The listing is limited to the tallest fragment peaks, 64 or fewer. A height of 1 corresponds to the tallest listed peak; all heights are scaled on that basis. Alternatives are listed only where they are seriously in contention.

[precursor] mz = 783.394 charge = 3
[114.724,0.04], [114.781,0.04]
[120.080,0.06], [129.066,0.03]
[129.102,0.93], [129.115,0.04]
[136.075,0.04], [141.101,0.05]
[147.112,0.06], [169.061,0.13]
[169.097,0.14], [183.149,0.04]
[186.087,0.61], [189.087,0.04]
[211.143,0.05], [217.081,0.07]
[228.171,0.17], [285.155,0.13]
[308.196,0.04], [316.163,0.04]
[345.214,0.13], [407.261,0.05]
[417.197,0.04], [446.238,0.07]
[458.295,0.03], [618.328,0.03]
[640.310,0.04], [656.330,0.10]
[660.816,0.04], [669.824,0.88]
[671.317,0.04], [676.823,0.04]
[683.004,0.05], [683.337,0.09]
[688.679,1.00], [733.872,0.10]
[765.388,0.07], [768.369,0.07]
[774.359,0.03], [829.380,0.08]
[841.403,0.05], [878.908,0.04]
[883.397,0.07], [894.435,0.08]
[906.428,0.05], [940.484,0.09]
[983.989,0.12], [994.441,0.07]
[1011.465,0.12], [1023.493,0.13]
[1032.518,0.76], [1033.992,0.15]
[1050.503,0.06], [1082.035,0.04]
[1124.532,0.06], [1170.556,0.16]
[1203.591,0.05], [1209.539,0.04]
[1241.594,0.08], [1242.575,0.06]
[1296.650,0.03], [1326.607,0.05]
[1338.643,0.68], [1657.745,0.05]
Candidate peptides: {"GQVPPLVTTECVIQDQGHSSPR": "almost certain, 99%"}
Chemical formula: C99H162N30O34S; Share of listed intensity explained: 31%; Backbone bonds with an ion: 12 of 21; Protein match: SEC24 homolog D, COPII coat complex component (Sec24d, Q6NXL1); Residues: 289-310; Taxon: Mus musculus; Observed mass: 2347.160 Da; Residues whose order the peaks leave open: G1-Q2, P5-L6, T8-E10, C11-V12, G17-H18, S19-R22
Marked peaks: b(2)-NH3+ = 169.061 | b(2)+ = 186.087 | b(3)+ = 285.155 | int PPL = 308.196 | int VPPL = 407.261 | y(4)+ = 446.238 | y(6)+ = 640.310 | y(7)+ = 768.369 | y(15)++ = 829.380 | y(16)++ = 878.908 | y(8)+ = 883.397 | y(18)++ = 983.989 | y(9)-NH3+ = 994.441 | y(9)+ = 1011.465 | y(19)-H2O++ = 1023.493 | y(19)++ = 1032.518 | y(20)++ = 1082.035 | y(10)+ = 1124.532 | y(12)+ = 1326.607 | y(15)+ = 1657.745

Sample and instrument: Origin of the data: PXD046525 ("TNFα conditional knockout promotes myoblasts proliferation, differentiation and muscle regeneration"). The sample derives from Mus musculus. Recorded for this sample: material: primary myoblasts; genotype: floxed control (Tnf flox); time: 2 days differentiation; extract: cytoplasmic protein fraction. Protein cleavage by trypsin. The instrument in this experiment was Orbitrap Exploris 480; ions were fragmented by HCD.